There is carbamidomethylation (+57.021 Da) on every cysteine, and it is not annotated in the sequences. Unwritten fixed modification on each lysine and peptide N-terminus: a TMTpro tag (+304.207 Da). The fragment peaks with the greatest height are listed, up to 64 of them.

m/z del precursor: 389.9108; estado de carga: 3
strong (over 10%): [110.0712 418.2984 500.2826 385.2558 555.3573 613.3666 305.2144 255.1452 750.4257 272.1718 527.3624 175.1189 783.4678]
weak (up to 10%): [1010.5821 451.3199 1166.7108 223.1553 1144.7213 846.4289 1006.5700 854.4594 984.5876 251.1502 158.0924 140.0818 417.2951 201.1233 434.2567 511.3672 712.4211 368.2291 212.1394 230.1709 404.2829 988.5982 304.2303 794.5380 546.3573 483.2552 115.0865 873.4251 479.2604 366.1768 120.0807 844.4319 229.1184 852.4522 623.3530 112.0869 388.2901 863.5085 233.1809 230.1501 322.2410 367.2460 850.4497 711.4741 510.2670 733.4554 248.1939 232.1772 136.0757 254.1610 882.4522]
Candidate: LHIDIPR (prob. 0.50); IHIDIPR (prob. 0.50)
Measured neutral mass: 1166.711 Da
Interpreted peaks (top candidate): 175.1189 = y1+ | 272.1718 = y2+ | 385.2558 = y3+ | 500.2826 = y4+ | 613.3666 = y5+ | 750.4257 = y6+ | 418.2984 = b1+ | 555.3573 = b2+ | 783.4678 = b4+ | 158.0924 = y1-NH3+ | 254.1610 = y2-H2O+ | 255.1452 = y2-NH3+ | 367.2460 = y3-H2O+ | 368.2291 = y3-NH3+ | 483.2552 = y4-NH3+ | 527.3624 = a2+ | 201.1233 = int(ID-CO) | 223.1553 = int(HI-CO) | 229.1184 = int(ID) | 251.1502 = int(HI) | 366.1768 = int(HID) | 479.2604 = int(HIDI) | 110.0712 = immonium H | 112.0869 = immonium R-NH3 | 305.2144 = whole tag

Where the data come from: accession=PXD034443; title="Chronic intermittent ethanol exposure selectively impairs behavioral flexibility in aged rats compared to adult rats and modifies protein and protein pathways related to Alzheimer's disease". This sample is of Rattus norvegicus origin. Conditions of this sample: material: hippocampus; time: aged (70 weeks old at start); tmt mix: ethanol gavage and water gavage rats; fraction: 8. Protein cleavage by trypsin. MS instrument: Q Exactive HF.